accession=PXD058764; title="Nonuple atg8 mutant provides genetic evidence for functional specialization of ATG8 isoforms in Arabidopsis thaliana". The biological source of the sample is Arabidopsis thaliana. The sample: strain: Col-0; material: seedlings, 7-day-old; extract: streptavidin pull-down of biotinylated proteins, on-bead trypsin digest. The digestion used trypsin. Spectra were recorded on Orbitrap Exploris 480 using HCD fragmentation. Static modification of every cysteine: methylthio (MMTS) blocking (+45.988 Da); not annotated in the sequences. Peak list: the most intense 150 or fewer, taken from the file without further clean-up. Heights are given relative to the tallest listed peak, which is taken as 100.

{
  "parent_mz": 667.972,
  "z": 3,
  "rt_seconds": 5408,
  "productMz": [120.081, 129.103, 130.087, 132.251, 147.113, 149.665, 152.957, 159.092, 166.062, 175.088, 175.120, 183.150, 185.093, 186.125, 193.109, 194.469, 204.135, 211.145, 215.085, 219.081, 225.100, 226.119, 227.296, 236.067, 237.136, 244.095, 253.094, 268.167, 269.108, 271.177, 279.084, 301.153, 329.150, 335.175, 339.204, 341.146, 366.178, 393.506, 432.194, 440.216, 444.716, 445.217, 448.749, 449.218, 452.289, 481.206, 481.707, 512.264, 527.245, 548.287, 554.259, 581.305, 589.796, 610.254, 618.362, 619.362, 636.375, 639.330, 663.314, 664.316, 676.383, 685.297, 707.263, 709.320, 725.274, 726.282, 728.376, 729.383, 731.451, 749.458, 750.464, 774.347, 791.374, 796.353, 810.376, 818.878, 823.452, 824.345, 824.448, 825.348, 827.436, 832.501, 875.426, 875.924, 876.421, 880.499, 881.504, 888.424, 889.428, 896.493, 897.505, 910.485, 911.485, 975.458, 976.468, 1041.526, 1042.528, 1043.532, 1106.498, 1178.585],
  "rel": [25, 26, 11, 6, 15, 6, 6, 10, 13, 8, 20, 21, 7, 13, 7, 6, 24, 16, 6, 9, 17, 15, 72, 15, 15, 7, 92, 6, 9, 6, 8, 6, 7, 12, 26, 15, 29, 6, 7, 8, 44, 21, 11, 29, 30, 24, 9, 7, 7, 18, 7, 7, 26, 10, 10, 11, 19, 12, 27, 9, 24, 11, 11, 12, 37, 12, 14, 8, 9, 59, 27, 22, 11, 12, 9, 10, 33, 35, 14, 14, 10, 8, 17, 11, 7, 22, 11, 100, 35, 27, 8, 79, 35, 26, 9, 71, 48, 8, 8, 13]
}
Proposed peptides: {"DHLEDDVHMSFGSMLLR": 0.90}
Molecular formula: C85H132N24O28S2
Cleavages seen: 11 of 16
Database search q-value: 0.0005
Order not fixed by the main ion series: D1-H2, E4-D5, S13-L16
Ions assigned:
ion	m/z
y1	175.120
y5	619.362
y6	676.383
y7	823.452
y8	910.485
y9	1041.526
y10	1178.585
y10 2+	589.796
y11 2+	639.330
y14 2+	818.878
y15 2+	875.426
b2	253.094
b3	366.178
b5	610.254
b6	725.274
b7	824.345
b8 2+	481.206
y2-NH3	271.177
y9-H2O 2+	512.264
b6-H2O	707.263
a2	225.100
a7	796.353
Imm-F	120.081
b8 2+ isotope	481.707
b6 isotope	726.282
b7 isotope	825.348
y15 2+ isotope	875.924
y15 2+ 2nd isotope	876.421
y8 isotope	911.485
y9 isotope	1042.528
y9 2nd isotope	1043.532